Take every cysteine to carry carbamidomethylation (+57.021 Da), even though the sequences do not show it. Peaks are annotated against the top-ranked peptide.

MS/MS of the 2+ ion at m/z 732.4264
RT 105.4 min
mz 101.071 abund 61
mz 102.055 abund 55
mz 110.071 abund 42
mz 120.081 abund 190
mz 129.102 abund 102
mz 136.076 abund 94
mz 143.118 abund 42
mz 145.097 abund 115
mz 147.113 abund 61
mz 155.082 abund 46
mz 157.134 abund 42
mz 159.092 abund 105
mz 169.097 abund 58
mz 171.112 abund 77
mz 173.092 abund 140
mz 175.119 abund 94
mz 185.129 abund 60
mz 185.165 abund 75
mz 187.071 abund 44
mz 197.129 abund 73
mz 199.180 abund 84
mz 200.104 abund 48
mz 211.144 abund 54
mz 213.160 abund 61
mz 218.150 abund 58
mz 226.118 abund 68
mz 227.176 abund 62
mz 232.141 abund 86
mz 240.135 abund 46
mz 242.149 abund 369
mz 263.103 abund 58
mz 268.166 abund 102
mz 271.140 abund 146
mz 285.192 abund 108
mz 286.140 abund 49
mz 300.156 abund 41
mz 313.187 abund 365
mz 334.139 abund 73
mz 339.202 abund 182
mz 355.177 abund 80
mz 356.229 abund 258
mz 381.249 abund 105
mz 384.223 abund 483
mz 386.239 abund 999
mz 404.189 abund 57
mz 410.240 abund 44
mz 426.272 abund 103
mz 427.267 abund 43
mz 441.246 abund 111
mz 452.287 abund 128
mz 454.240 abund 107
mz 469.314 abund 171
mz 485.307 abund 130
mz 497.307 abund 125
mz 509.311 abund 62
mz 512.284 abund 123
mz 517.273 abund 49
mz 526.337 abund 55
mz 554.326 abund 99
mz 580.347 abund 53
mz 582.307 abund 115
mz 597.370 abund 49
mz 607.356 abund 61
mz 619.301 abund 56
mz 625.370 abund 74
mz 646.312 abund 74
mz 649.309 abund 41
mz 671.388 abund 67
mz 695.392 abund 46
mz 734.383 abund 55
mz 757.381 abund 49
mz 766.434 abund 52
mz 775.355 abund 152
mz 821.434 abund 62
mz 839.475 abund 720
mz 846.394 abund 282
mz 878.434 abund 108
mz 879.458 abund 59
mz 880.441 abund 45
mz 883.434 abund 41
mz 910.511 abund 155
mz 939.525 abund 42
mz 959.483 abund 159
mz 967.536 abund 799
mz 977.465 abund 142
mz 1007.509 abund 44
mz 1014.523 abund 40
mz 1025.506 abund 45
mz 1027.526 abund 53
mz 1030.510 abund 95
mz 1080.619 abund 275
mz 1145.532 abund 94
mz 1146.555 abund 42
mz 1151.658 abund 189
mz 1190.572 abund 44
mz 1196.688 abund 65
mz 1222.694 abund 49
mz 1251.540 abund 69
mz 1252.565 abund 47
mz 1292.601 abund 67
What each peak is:
  101.071 a2
  129.102 y1-H2O
  143.118 internal GL-CO
  147.113 y1
  157.134 internal LA-CO
  159.092 imm W
  169.097 internal AP
  171.112 internal GL
  185.129 internal LA
  197.129 internal VP
  218.150 y2
  226.118 internal GAP
  240.135 internal APA
  242.149 b3
  268.166 internal VPA
  285.192 a4
  313.187 b4
  339.202 internal LGAP
  355.177 internal PAW
  356.229 a5
  384.223 b5
  386.239 y4
  469.314 a6
  485.307 y5
  497.307 b6
  526.337 a7
  554.326 b7
  597.370 a8
  607.356 b8-H2O
  625.370 b8
  671.388 y6
  839.475 y8
  910.511 y9
  967.536 y10
  1080.619 y11
  1151.658 y12
  1222.694 y13
Plausible peptides:
1. AGLAALGAPAWVPAAK 0.99
Modified residues: none
Formula: C69H110N18O17
Theoretical neutral mass: 1462.8296 Da
Intensity explained: 58%
Bonds covered: 11 of 15
Probably mixed in: TAFDALAEEIGDGR, charge 2, m/z 732.85; its peaks: b2 173.092, y1 175.119, y2 232.141, y4 404.189, y5 517.273, y6 646.312, y7 775.355, y8 846.394, y9 959.483, y10 1030.510

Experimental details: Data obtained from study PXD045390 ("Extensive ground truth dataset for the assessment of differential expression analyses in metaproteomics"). Cleaved with trypsin. The instrument in this experiment was Orbitrap Exploris 480; ions were fragmented by HCD.